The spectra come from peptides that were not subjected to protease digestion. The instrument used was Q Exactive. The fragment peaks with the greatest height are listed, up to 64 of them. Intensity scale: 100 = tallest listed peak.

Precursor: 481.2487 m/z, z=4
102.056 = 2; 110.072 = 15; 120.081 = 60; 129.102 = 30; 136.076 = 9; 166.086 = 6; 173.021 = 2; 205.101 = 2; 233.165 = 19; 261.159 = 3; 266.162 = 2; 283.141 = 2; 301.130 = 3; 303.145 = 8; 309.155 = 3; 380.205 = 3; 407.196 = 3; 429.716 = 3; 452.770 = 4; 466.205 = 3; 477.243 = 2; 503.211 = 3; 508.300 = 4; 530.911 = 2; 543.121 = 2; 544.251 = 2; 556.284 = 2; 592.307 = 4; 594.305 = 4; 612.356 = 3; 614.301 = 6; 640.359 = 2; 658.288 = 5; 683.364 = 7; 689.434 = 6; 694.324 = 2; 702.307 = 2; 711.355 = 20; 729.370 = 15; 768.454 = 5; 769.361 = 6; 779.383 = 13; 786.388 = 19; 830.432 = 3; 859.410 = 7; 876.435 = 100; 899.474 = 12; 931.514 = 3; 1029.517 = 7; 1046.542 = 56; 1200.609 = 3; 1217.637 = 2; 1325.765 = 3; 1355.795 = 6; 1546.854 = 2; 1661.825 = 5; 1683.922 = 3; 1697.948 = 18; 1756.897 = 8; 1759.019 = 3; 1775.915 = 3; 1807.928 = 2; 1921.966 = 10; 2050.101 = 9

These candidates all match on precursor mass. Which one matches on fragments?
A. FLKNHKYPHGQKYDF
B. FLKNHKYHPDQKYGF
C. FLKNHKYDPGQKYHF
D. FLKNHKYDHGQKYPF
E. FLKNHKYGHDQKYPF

Answer: C, FLKNHKYDPGQKYHF.

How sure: high
Ion assignments: 110.072 -> immonium H | 120.081 -> immonium F | 136.076 -> immonium Y | 166.086 -> y1 | 233.165 -> a2 | 261.159 -> b2 | 266.162 -> internal HK | 283.141 -> internal PGQ | 301.130 -> internal YH | 303.145 -> y2 | 380.205 -> internal KNH | 407.196 -> internal KYD | 466.205 -> y3 | 477.243 -> internal GQKY | 508.300 -> internal KNHK | 544.251 -> internal HKYD | 592.307 -> y14^3 | 594.305 -> y4 | 640.359 -> b5 | 711.355 -> internal PGQKYH | 768.454 -> b6 | 779.383 -> y6 | 859.410 -> y7-17 | 876.435 -> y7 | 931.514 -> b7 | 1029.517 -> b8-17 | 1046.542 -> b8 | 1200.609 -> b10 | 1661.825 -> y13 | 1756.897 -> b14 | 1921.966 -> p